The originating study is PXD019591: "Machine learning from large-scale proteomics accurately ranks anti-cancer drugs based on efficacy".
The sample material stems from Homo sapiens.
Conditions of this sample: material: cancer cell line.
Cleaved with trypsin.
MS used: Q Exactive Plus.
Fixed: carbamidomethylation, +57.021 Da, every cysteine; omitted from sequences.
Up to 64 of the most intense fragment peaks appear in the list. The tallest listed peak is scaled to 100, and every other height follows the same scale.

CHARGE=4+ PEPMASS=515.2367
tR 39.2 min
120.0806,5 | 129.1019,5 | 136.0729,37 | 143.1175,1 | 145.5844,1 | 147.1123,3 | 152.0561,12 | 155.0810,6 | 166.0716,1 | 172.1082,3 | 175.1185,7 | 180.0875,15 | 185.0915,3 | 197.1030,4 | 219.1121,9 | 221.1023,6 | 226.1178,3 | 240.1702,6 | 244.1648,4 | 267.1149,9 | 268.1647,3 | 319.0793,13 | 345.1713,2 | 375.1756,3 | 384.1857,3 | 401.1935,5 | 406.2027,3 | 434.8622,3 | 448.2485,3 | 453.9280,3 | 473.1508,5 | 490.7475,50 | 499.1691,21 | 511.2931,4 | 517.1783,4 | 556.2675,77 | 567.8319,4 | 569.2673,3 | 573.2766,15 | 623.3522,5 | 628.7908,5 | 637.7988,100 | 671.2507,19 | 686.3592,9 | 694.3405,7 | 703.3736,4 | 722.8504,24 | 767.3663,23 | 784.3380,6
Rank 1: HT[+79.9663]PTPGIYMGRPTYGSSR (prob. 0.99)
Monoisotopic mass: 2056.9190 Da; Error: -0.6 ppm; Backbone bonds with an ion: 11 of 17; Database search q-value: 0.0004; Protein: Transformer-2 protein homolog beta (TRA2B, P62995); Precursor neutral mass: 2056.918 Da; Peptide ends: one end was not made by the enzyme; Order taken from the database: H1-T2, P3-T4, G10-R11, P12-T13, G15-S17
Assignments:
imm. Y	136.0729
PG internal	155.0810
y1	175.1185
b2-H3PO4	221.1023
PGI internal	268.1647
b2	319.0793
MGR internal	345.1713
y7^2+	384.1857
y4	406.2027
y9^2+	490.7475
b4-H2O	499.1691
b4	517.1783
y10^2+	556.2675
y5	569.2673
b6-H3PO4	573.2766
y11-H2O^2+	628.7908
y11^2+	637.7988
b6	671.2507
b7-H3PO4	686.3592
y12^2+	694.3405
y13^2+	722.8504
y7	767.3663
b7	784.3380